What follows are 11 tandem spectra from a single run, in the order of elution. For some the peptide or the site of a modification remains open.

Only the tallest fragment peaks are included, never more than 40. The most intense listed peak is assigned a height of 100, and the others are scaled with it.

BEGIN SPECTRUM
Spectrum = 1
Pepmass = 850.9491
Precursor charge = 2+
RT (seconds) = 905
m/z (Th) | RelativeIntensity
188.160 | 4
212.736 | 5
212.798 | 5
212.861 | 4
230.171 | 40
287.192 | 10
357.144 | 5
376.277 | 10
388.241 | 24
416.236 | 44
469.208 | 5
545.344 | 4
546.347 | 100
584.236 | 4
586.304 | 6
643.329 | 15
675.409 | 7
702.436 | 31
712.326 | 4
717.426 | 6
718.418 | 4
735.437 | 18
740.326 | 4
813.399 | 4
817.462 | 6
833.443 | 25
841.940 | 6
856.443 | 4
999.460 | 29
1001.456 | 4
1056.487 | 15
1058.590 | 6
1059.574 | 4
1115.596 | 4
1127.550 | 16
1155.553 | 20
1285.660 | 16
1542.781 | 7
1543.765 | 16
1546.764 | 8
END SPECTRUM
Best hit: (+229.16)-GEP(+15.99)GGP(+15.99)GADGVP(+15.99)GK(+229.16), probability 0.75
Annotated peaks: 230.171 whole tag | 287.192 b1 | 357.144 int(EP(+15.99)GG) | 376.277 y1 | 388.241 a2 | 416.236 b2 | 469.208 int(P(+15.99)GGP(+15.99)GA) | 546.347 y3 | 586.304 b4 | 643.329 b5 | 702.436 y5 | 813.399 b7 | 817.462 y6 | 841.940 precursor-H2O++ | 999.460 b9 | 1056.487 b10 | 1115.596 y10 | 1127.550 a11 | 1155.553 b11 | 1285.660 y12

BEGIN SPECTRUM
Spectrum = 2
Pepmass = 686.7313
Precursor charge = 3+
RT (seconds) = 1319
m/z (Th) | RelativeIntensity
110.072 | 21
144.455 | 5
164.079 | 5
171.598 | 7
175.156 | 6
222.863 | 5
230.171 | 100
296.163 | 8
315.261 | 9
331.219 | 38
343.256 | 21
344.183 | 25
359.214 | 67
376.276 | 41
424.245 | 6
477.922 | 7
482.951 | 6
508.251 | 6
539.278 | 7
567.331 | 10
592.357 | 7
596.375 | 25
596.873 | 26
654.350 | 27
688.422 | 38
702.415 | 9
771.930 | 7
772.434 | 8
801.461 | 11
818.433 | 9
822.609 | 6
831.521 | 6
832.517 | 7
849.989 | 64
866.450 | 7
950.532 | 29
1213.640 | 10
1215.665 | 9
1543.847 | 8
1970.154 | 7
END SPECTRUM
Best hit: (+229.16)-EPPTPDK(+229.16)EISEK(+229.16) as its M+1 isotope, probability 0.99
Annotated peaks: 230.171 whole tag | 296.163 int(PPT) | 331.219 a1 | 359.214 b1 | 376.276 y1 | 592.357 y3 | 596.375 y6++ | 596.873 y6++ isotope | 702.415 y8++ | 801.461 y10++ | 849.989 y11++ | 866.450 b6

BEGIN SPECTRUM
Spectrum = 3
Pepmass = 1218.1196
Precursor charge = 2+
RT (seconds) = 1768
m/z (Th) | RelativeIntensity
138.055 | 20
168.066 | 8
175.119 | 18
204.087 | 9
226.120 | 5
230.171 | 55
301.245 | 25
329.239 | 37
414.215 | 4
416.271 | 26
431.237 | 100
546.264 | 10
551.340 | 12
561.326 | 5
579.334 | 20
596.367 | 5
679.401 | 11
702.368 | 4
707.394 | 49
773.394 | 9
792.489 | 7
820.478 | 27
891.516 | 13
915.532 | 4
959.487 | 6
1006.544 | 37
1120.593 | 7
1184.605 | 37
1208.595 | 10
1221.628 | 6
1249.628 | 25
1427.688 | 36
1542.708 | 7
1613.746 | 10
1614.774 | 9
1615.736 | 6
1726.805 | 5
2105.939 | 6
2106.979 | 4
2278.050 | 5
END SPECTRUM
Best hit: (+229.16)-VSYQLADGGEPQSVQVDGQAR as its M+2 isotope, probability 0.99
Annotated peaks: 175.119 y1 | 226.120 int(PQ) | 230.171 whole tag | 301.245 a1 | 329.239 b1 | 414.215 y4-NH3 | 416.271 b2 | 431.237 y4 | 546.264 y5 | 551.340 a3 | 561.326 b3-H2O | 579.334 b3 | 679.401 a4 | 707.394 b4 | 773.394 y7 | 820.478 b5 | 891.516 b6 | 959.487 y9 | 1006.544 b7 | 1120.593 b9 | 1184.605 y11 | 1208.595 precursor-NH3++ | 1221.628 a10 | 1249.628 b10 | 1427.688 y14 | 1542.708 y15 | 1613.746 y16

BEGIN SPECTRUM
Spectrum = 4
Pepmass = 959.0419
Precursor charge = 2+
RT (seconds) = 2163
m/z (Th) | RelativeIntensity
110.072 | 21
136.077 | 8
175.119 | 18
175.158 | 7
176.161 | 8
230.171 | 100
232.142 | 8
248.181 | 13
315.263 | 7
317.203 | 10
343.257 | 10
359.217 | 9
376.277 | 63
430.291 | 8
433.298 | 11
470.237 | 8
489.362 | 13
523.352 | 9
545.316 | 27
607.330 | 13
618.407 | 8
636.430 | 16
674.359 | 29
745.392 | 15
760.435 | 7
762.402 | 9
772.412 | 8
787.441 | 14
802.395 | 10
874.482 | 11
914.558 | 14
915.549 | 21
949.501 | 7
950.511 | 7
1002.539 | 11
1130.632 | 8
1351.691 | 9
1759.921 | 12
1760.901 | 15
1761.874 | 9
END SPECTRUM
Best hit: (+229.16)-SLDEISQPAQELK(+229.16) as its M+1 isotope, probability 0.75; alternatively (+229.16)-SLDEISQPAQ(+0.98)ELK(+229.16), probability 0.15
Either deamidation, or the instrument picked a heavier isotope.
Annotated peaks (first sequence): 230.171 whole tag | 317.203 b1 | 376.277 y1 | 430.291 b2 | 489.362 y2 | 545.316 b3 | 618.407 y3 | 674.359 b4 | 787.441 b5 | 874.482 b6 | 914.558 y6 | 1002.539 b7

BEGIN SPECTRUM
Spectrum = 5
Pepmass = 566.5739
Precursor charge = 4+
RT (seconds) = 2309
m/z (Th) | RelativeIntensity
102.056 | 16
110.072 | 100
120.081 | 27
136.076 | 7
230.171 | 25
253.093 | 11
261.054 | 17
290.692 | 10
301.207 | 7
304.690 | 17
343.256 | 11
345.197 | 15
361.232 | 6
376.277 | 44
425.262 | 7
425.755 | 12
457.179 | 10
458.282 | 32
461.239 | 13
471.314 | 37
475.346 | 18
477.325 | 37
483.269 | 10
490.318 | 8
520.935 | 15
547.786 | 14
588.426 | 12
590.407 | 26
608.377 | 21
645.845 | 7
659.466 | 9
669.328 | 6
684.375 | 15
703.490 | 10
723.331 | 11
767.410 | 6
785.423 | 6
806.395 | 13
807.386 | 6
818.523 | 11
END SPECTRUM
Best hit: (+229.16)-LQHLEN(+0.98)ELTHDIITK(+229.16), probability 0.98
Annotated peaks: 102.056 imm(E) | 110.072 imm(H) | 230.171 whole tag | 253.093 int(HD) | 304.690 b3++ | 343.256 b1 | 361.232 b4++ | 376.277 y1 | 425.755 b5++ | 471.314 b2 | 477.325 y2 | 483.269 b6++ | 520.935 b11+++ | 547.786 b7++ | 590.407 y3 | 608.377 b3 | 645.845 b9-H2O++ | 703.490 y4 | 818.523 y5

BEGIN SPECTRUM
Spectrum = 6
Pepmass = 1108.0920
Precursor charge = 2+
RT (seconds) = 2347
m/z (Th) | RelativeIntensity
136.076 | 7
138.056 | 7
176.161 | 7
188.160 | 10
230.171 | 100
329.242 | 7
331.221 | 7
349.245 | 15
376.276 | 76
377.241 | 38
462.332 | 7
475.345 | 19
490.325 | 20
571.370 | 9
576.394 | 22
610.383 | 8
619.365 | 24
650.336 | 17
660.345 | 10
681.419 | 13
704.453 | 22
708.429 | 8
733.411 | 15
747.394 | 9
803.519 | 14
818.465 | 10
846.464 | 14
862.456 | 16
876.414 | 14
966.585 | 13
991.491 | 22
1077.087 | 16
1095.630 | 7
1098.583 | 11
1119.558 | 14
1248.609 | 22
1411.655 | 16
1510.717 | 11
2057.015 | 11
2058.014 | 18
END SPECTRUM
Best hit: (+229.16)-ETAETDTTEQVVASFK(+229.16) as its M+1 isotope, probability 0.75
Annotated peaks: 230.171 whole tag | 331.221 a1 | 376.276 y1 | 610.383 y3 | 619.365 y9++ | 660.345 b4 | 681.419 y4 | 876.414 b6 | 1098.583 precursor-H2O++

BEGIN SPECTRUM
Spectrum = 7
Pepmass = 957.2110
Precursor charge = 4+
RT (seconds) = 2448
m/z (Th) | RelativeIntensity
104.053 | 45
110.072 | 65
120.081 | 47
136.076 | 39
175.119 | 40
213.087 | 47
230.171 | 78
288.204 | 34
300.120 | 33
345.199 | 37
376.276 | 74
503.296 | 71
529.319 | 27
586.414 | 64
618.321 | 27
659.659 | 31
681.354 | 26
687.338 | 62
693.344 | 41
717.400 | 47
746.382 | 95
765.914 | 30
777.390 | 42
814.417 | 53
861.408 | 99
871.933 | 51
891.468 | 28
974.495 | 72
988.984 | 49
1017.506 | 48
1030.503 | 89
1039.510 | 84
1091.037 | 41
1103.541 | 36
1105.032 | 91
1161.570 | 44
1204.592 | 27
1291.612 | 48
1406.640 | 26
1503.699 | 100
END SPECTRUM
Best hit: (+229.16)-DIASTPHELYRN(+0.98)DYATMLPDSTEIDQDTINR as its M+1 isotope, probability 0.90
Annotated peaks: 104.053 imm(M) | 110.072 imm(H) | 136.076 imm(Y) | 175.119 y1 | 213.087 int(PD) | 230.171 whole tag | 300.120 int(PDS) | 345.199 b1 | 503.296 y4 | 529.319 b3 | 618.321 y5 | 659.659 b15+++ | 693.344 b16+++ | 717.400 b5 | 746.382 y6 | 814.417 b12++ | 861.408 y7 | 871.933 b13++ | 974.495 y8 | 988.984 b15++ | 1030.503 b16-H2O++ | 1039.510 b16++ | 1103.541 y9 | 1105.032 b17++ | 1161.570 b18++ | 1204.592 y10 | 1291.612 y11 | 1406.640 y12 | 1503.699 y13

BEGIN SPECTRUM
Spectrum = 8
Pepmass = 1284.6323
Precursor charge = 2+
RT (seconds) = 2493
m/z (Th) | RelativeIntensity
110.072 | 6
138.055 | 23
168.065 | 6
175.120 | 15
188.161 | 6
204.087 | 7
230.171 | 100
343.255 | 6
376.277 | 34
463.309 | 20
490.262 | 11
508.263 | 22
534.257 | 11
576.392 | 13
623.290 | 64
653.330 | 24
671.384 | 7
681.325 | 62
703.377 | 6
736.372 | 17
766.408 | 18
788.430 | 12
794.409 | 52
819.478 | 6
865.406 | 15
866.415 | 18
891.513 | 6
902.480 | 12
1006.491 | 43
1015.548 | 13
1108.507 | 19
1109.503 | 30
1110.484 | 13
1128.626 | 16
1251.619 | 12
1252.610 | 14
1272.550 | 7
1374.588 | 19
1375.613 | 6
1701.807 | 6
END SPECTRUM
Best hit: (+229.16)-LQTTDNLLPM(+15.99)SPEEFDEVSR as its M+2 isotope, probability 0.70; alternatively (+229.16)-LQTTDNLLP(+15.99)MSPEEFDEVSR as its M+2 isotope, probability 0.05; alternatively (+229.16)-LQTTDNLLPMSP(+15.99)EEFDEVSR as its M+2 isotope, probability 0.05
The doubt is over which residue is modified.
Annotated peaks (first sequence): 175.120 y1 | 230.171 whole tag | 343.255 b1 | 490.262 y4 | 788.430 b5 | 902.480 b6 | 1015.548 b7 | 1128.626 b8

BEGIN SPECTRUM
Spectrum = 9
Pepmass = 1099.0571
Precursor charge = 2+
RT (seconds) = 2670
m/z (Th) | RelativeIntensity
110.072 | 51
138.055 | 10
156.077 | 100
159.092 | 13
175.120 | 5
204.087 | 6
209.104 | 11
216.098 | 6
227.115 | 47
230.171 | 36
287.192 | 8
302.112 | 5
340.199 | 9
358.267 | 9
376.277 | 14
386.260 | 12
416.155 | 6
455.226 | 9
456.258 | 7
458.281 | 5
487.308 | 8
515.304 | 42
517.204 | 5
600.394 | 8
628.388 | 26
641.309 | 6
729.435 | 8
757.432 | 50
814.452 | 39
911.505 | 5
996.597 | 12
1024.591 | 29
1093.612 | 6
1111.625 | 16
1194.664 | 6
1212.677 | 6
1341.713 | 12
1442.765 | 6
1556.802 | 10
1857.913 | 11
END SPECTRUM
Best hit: (+229.16)-GVEIEGPLSTETNWDIAH, probability 0.99
Annotated peaks: 110.072 imm(H) | 156.077 y1 | 159.092 imm(W) | 209.104 y2-H2O | 216.098 int(TN) | 227.115 y2 | 230.171 whole tag | 287.192 b1 | 302.112 int(WD) | 340.199 y3 | 358.267 a2 | 386.260 b2 | 416.155 int(NWD) | 455.226 y4 | 487.308 a3 | 515.304 b3 | 517.204 int(TNWD) | 600.394 a4 | 628.388 b4 | 641.309 y5 | 729.435 a5 | 757.432 b5 | 814.452 b6 | 911.505 b7 | 996.597 a8 | 1024.591 b8 | 1093.612 b9-H2O | 1111.625 b9 | 1194.664 b10-H2O | 1212.677 b10 | 1341.713 b11 | 1442.765 b12 | 1556.802 b13 | 1857.913 b15

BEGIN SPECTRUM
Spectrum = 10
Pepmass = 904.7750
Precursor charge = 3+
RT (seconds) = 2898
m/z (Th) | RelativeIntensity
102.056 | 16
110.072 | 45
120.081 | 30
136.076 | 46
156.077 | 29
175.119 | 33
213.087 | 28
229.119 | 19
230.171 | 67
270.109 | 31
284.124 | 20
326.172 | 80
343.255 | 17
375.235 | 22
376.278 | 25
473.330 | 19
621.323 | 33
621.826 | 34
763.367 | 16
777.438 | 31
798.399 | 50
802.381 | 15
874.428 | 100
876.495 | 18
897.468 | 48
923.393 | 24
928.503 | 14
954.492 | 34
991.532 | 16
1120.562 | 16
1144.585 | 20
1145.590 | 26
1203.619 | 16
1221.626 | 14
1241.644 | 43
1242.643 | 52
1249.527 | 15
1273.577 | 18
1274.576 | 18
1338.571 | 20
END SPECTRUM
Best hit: (+229.16)-YAYGNVGPDALIEMDPEASDLSR, probability 0.90
Annotated peaks: 102.056 imm(E) | 136.076 imm(Y) | 175.119 y1 | 230.171 whole tag | 270.109 int(GPD) | 284.124 int(PDA) | 375.235 y3 | 798.399 b5 | 874.428 y8 | 897.468 b6 | 954.492 b7 | 1249.527 y11

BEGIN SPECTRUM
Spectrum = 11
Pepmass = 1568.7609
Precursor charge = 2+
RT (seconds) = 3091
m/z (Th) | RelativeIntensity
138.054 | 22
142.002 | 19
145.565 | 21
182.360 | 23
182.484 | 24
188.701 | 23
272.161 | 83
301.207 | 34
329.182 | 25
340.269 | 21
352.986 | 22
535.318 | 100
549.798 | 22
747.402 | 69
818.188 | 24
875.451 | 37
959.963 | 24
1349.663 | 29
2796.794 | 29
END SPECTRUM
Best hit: (+229.16)-APHPDQPEFTPVQDELEAM(+15.99)ELWGPGV as its M+2 isotope, probability 0.60; alternatively (+229.16)-APHPDQPEFTP(+15.99)VQDELEAMELWGPGV as its M+2 isotope, probability 0.20; alternatively (+229.16)-APHPDQPEFTPVQDELEAMELW(+15.99)GPGV as its M+2 isotope, probability 0.05
The doubt is over which residue is modified.
Annotated peaks (first sequence): 272.161 y3 | 301.207 b1 | 329.182 y4 | 535.318 b3 | 747.402 b5 | 875.451 b6 | 1349.663 b10

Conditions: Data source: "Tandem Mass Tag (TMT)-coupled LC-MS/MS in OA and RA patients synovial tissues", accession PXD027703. Sample: Homo sapiens. Conditions of this sample: run type: fraction series; material: synovial tissue; mixed groups: rheumatoid arthritis pools and osteoarthritis pools; extract: high pH reversed-phase peptide fraction. Protein cleavage by trypsin. The fragmentation method was HCD, and the measurements were made on Q Exactive.